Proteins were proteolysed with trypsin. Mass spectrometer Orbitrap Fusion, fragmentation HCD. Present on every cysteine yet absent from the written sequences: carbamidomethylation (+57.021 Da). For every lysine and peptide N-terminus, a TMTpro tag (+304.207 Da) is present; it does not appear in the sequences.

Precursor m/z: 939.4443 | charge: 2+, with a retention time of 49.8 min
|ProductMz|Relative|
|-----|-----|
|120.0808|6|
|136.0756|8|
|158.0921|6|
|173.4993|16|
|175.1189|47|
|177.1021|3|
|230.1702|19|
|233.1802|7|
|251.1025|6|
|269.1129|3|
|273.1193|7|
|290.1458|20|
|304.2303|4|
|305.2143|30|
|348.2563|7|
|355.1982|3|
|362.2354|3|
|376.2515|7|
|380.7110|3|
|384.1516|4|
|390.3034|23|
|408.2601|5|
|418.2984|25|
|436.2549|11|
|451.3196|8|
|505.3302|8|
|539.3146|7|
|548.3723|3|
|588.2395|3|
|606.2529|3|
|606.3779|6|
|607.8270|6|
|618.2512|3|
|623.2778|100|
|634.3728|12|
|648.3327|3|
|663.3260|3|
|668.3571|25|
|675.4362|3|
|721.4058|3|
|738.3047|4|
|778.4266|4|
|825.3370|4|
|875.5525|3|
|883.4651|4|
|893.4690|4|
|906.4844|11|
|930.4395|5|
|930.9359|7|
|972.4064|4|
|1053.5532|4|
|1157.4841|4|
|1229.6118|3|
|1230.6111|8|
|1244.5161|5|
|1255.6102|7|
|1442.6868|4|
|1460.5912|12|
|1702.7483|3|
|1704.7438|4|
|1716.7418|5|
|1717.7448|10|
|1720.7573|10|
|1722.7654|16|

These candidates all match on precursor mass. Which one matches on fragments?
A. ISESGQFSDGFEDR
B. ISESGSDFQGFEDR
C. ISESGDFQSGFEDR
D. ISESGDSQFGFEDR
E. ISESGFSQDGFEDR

Option A: ISESGQFSDGFEDR.

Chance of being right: 99%
Peak assignments:
mz,ion
175.12,y1
290.15,y2
623.28,y5
738.30,y6
825.34,y7
972.41,y8
1157.48,y10
1244.52,y11
1460.59,y13
418.30,b1
505.33,b2
634.37,b3
721.41,b4
778.43,b5
906.48,b6
1053.55,b7
1255.61,b9
158.09,y1-NH3
273.12,y2-NH3
606.25,y5-NH3
1442.69,b11-NH3
390.30,a1
606.38,a3
930.44,prec-H2O++
930.94,prec-NH3++
120.08,imm(F)
305.21,cleaved tag